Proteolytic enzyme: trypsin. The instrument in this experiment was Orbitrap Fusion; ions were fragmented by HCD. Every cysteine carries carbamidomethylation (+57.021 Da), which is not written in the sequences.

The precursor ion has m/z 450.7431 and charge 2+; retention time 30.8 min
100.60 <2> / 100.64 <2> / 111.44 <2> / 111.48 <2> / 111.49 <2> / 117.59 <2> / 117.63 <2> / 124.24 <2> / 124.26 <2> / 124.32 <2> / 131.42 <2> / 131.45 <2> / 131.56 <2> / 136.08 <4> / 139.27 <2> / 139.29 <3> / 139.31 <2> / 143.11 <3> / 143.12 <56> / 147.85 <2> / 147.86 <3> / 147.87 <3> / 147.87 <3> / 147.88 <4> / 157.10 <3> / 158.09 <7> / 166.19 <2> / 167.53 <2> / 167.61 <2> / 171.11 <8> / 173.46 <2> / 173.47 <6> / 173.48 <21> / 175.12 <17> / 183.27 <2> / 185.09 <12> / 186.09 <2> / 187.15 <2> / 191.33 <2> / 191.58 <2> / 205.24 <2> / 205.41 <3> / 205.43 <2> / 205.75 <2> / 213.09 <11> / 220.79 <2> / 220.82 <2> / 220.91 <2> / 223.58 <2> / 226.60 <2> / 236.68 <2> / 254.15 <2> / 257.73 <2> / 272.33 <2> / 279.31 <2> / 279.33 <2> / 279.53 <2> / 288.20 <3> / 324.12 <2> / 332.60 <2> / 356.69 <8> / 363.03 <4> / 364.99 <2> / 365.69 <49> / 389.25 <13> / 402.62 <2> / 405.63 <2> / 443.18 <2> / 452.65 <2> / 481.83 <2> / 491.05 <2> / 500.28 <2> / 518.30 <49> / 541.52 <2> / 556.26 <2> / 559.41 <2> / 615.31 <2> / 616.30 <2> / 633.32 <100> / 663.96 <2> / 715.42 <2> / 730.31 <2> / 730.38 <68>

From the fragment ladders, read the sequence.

The 2+ precursor at m/z 450.7431 corresponds to a neutral mass of 899.472 Da.

We read the y series from the C-terminus, starting from water plus a proton (19.018):
y1 175.12: +156.10 = R
y2 288.20: +113.08 = L/I
y3 389.25: +101.05 = T
y4 518.30: +129.05 = E
y5 633.32: +115.02 = D
y6 730.38: +97.06 = P
Remaining mass between the last y ion and MH+: 170.10 = possibly A + V, or G + L/I (order not shown)

These singly charged ions give only part of the sequence: [170.10 Da]PDETLR. Leu and Ile weigh the same, so both are written L.

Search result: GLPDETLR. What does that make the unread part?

170.10 = GL (calculated 170.106)
Whole peptide: calculated 899.471 Da, measured 899.472.

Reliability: almost certain, 99%
Fragment assignments: [(633.32, "y5"), (730.38, "y6"), (143.12, "a2"), (518.30, "y4"), (365.69, "y6++"), (175.12, "y1"), (389.25, "y3"), (185.09, "internal PD-CO"), (213.09, "internal PD"), (356.69, "y6-H2O++"), (171.11, "b2"), (158.09, "y1-NH3"), (288.20, "y2"), (615.31, "y5-H2O"), (443.18, "internal PDET"), (500.28, "y4-H2O"), (616.30, "y5-NH3")]